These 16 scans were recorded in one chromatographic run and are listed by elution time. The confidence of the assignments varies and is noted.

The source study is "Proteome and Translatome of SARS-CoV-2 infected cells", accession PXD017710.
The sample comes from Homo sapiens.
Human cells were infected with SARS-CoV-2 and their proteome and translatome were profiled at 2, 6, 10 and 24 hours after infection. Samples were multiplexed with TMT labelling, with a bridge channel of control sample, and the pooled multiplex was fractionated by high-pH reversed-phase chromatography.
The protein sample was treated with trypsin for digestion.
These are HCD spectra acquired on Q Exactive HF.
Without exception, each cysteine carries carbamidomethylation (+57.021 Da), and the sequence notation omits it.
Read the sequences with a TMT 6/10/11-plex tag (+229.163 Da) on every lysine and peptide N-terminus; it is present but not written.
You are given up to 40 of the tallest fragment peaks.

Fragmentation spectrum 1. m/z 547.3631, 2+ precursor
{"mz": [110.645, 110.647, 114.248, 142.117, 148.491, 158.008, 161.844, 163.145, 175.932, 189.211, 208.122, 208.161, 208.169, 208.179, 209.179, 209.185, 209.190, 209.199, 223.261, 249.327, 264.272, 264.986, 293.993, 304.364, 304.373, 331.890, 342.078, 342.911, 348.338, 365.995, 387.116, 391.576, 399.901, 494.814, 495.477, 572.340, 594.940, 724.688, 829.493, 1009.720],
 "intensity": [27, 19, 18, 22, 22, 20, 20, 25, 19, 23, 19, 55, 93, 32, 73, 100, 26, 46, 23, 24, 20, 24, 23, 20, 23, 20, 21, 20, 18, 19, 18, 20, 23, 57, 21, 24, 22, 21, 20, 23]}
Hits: no confident match
Observed mass: 1092.712 Da

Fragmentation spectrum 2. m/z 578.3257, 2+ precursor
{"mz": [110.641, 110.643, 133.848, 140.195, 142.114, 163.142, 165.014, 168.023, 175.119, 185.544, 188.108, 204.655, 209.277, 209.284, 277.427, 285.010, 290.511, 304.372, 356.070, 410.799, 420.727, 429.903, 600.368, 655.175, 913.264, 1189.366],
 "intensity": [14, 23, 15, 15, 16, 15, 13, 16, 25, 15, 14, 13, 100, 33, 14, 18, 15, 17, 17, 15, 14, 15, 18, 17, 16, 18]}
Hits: unassigned
Observed mass: 1154.637 Da

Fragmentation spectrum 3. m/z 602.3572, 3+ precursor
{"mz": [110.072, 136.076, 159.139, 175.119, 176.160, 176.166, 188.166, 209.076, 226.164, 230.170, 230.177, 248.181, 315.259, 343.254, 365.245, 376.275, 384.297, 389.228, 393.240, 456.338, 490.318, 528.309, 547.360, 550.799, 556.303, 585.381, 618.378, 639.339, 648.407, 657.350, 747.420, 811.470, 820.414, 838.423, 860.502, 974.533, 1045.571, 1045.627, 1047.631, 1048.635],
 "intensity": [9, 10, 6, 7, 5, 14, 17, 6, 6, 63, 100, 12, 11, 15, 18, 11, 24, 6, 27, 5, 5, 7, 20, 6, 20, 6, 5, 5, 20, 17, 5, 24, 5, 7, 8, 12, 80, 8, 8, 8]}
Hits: not identified
Observed mass: 1804.050 Da

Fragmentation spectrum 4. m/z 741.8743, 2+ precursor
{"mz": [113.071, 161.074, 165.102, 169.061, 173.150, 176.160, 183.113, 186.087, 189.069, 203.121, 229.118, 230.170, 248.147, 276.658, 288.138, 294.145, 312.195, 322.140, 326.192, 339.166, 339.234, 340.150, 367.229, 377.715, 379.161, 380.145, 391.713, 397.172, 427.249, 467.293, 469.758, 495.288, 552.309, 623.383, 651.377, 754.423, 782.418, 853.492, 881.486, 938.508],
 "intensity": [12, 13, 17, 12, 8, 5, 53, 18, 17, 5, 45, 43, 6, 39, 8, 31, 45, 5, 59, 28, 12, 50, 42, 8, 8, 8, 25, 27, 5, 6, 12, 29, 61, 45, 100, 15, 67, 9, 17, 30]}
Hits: no confident match
Observed mass: 1481.734 Da

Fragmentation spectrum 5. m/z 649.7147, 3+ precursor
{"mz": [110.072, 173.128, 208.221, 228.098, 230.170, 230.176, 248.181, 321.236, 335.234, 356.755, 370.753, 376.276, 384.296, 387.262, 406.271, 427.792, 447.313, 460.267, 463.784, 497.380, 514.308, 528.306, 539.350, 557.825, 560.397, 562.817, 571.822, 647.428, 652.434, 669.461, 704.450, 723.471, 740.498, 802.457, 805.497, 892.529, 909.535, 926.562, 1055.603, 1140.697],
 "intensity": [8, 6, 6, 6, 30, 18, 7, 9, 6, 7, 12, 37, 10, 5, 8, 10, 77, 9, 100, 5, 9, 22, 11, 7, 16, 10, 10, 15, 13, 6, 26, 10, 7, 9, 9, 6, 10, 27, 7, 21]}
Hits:
1. LWAVGAVSELRCK (45%)
2. AVVTLDASDDGILAK isolated at M+1 (10%)
The fragments do not clearly separate these candidates.
Observed mass: 1946.122 Da
Peaks accounted for under the best match: 230.170 intact tag, 376.276 y(1), 805.497 y(4), 926.562 b(7)

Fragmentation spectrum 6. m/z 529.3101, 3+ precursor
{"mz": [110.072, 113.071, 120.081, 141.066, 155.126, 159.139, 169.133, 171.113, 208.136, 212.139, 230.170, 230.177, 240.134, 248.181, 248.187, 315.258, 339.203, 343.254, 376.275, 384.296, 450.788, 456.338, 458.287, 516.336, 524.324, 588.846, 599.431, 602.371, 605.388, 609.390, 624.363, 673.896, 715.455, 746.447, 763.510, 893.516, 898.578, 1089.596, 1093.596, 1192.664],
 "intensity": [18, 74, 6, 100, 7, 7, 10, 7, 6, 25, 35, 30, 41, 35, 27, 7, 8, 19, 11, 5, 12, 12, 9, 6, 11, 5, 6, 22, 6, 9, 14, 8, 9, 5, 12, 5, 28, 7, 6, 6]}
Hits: no confident match
Observed mass: 1584.908 Da

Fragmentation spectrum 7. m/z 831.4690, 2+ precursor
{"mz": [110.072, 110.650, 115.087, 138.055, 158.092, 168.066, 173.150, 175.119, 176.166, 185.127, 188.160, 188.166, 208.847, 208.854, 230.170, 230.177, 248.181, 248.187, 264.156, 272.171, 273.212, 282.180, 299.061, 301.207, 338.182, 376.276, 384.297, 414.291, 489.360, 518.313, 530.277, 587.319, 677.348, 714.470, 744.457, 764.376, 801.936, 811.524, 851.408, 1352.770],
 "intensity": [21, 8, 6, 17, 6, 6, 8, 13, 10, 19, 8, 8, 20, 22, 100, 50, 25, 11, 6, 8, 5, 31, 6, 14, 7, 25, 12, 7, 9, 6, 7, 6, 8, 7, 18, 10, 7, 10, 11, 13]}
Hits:
1. ENGFSSPPQIK (90%)
Molecular formula: C69[13C]8H122N16[15N]2O22
Precursor mass error: +2.7 ppm
Matched intensity: 32%
Observed mass: 1660.923 Da
Peaks accounted for: 230.170 intact tag, 376.276 y(1), 489.360 y(2), 530.277 b(3), 677.348 b(4), 714.470 y(4), 764.376 b(5), 811.524 y(5), 851.408 b(6)

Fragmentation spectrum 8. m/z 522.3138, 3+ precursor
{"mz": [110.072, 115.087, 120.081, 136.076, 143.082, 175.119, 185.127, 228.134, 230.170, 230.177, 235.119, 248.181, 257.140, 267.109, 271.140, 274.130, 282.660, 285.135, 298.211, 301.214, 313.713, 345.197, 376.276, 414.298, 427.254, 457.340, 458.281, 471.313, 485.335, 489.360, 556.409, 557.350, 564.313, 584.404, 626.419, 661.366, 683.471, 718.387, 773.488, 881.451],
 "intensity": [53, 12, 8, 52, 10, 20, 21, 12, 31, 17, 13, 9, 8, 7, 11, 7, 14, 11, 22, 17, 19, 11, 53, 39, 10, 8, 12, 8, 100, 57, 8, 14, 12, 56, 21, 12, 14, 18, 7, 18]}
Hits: unidentified
Observed mass: 1563.920 Da

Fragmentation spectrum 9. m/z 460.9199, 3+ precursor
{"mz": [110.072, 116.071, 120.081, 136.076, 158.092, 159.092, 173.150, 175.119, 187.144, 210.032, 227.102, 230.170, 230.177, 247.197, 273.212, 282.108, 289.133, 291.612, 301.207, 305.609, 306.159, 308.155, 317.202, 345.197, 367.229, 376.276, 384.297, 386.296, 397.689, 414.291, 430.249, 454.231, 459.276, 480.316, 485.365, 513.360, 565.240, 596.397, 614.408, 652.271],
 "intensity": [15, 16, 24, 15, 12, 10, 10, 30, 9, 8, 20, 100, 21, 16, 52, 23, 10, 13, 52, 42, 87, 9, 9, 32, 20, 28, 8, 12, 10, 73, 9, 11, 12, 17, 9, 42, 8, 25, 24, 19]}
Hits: no confident match
Observed mass: 1379.738 Da

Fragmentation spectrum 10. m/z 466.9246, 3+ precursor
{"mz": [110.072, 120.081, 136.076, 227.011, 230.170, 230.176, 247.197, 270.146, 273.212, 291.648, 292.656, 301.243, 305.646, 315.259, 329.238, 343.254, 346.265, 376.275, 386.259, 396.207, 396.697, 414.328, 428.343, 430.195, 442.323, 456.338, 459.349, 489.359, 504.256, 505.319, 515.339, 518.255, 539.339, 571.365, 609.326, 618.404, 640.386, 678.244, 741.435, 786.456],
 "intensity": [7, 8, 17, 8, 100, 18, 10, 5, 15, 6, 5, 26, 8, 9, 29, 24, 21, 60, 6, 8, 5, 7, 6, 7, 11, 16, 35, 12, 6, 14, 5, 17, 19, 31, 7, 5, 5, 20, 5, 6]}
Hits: no confident match
Observed mass: 1397.752 Da

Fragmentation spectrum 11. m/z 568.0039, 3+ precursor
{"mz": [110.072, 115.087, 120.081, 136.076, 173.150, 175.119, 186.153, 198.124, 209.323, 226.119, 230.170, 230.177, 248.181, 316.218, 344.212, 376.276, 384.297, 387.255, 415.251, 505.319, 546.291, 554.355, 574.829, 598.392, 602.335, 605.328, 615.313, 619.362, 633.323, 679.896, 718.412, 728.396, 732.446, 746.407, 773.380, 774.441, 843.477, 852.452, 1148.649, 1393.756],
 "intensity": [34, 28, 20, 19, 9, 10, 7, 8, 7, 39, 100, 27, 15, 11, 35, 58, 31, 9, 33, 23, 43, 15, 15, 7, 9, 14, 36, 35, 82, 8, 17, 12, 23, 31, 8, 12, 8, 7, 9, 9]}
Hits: not identified
Observed mass: 1700.990 Da

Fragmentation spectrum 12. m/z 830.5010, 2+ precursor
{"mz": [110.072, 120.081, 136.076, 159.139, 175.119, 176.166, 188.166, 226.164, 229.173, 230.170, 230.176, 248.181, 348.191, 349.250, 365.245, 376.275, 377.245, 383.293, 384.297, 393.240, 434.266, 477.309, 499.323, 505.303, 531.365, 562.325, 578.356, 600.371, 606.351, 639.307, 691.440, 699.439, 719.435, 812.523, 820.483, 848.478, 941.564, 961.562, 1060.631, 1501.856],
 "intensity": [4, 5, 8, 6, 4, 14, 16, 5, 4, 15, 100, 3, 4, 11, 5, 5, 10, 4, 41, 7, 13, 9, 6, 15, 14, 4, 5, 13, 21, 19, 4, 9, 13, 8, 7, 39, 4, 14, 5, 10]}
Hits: unidentified
Observed mass: 1658.987 Da

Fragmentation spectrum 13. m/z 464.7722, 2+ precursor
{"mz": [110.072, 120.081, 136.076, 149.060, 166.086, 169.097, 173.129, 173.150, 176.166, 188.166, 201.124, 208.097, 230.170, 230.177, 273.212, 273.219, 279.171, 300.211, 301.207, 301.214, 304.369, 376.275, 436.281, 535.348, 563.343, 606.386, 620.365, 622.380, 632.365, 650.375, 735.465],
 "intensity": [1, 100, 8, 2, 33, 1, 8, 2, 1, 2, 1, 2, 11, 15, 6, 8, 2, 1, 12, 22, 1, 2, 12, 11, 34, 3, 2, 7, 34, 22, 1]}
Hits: unknown
Observed mass: 927.530 Da

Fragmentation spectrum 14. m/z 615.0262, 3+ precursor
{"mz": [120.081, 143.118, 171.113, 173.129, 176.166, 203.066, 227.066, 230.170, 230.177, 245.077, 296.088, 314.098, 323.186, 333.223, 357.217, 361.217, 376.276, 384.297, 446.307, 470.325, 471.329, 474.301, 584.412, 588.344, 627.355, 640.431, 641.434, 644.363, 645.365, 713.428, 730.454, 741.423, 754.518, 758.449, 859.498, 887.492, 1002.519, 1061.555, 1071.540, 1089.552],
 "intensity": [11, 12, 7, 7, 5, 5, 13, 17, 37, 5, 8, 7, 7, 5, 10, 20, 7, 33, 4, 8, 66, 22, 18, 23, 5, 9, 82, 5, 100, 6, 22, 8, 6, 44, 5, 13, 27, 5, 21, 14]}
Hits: unknown
Observed mass: 1842.057 Da

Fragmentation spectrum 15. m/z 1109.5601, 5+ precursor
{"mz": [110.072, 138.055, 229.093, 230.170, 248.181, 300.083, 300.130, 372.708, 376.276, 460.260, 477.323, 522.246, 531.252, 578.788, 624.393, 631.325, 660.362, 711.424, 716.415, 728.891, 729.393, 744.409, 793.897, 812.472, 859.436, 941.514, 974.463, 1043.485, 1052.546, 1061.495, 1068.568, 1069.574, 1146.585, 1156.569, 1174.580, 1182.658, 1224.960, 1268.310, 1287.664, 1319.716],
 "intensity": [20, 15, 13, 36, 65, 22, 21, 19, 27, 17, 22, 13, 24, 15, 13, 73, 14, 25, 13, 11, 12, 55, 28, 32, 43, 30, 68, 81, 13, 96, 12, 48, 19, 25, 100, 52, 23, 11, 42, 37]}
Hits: no peptide assigned
Observed mass: 5542.764 Da

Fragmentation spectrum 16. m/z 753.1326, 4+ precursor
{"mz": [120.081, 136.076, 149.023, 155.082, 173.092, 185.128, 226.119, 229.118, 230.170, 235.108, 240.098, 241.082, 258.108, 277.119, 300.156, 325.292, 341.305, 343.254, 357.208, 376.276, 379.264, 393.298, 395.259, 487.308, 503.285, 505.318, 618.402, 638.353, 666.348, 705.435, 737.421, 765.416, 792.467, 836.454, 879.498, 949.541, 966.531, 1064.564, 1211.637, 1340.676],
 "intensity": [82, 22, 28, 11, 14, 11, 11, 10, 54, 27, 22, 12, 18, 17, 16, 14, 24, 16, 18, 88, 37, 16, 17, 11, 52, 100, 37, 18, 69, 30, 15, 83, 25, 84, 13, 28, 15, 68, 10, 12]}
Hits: unassigned
Observed mass: 3008.501 Da
Several fragments fit a peptide of similar m/z: LCYVALDFEQEMATAASSSSLEK/4 at m/z 752.88, with 376.276 y(1), 503.285 b(2), 505.318 y(2), 618.402 y(3), 666.348 b(3), 705.435 y(4), 765.416 b(4), 792.467 y(5), 836.454 b(5), 879.498 y(6), 949.541 b(6), 966.531 y(7), 1064.564 b(7), 1211.637 b(8), 1340.676 b(9)